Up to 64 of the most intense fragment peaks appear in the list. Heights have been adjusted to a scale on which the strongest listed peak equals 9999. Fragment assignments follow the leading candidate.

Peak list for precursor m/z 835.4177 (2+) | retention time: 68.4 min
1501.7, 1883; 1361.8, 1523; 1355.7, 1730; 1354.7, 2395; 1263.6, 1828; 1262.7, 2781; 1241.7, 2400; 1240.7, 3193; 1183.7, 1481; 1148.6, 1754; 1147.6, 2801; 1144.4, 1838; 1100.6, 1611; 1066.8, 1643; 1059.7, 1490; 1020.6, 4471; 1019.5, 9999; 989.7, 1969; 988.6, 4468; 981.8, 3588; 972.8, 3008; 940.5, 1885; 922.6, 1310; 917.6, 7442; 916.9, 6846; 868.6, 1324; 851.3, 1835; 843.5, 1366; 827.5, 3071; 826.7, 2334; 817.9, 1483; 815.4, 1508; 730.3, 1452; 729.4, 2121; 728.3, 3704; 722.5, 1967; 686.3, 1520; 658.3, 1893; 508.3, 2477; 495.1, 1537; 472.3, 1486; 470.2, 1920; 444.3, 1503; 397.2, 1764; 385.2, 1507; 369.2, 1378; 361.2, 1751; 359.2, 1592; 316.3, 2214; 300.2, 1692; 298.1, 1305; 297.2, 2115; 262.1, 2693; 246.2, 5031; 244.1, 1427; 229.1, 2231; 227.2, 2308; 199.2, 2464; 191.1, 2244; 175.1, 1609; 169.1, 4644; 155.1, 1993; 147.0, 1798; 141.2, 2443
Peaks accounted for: 147.0 [y1+] | 262.1 [y2+] | 361.2 [y3+] | 508.3 [y4+] | 728.3 [y6+] | 827.5 [y7+] | 940.5 [y8+] | 1183.7 [y11+] | 1240.7 [y12+] | 1354.7 [y13+] | 1501.7 [y14+] | 169.1 [b2+] | 316.3 [b3+] | 843.5 [b9+] | 244.1 [y2-H2O+] | 922.6 [y8-H2O+] | 470.2 [b5-NH3+] | 141.2 [a2+] | 826.7 [precursor-H2O++] | 729.4 [y6+ isotope] | 1241.7 [y12+ isotope] | 1355.7 [y13+ isotope]
Leading candidate: PAFNGGGEIVGYFVDK
Confidence: 0.99
Chemical formula: C78H112N18O23 | Precursor mass error: +3.6 ppm | Backbone bonds with an ion: 11 of 15 | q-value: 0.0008 | Protein match: Titin (TTN, Q8WZ42) | Termini: one end was not made by the enzyme | Order taken from the database: P1-A2, G6-E8, G11-Y12

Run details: The biological source of the sample is Homo sapiens. Cryosections lysed in SDS buffer with sonication, reduced (TCEP), alkylated (IAA), S-Trap trypsin digestion; nano-LC C18 120 min gradient, DIA acquisition on Orbitrap with iRT standards; MaxQuant library-based LFQ. Experimental condition: material: skeletal muscle biopsy; clinical group: healthy (no neuromuscular disorder); extract: whole tissue protein lysate, tryptic digest. Proteolytic enzyme: trypsin. Which instrument and fragmentation? Orbitrap Fusion Lumos and HCD. Fragment tolerance: 0.5 m/z.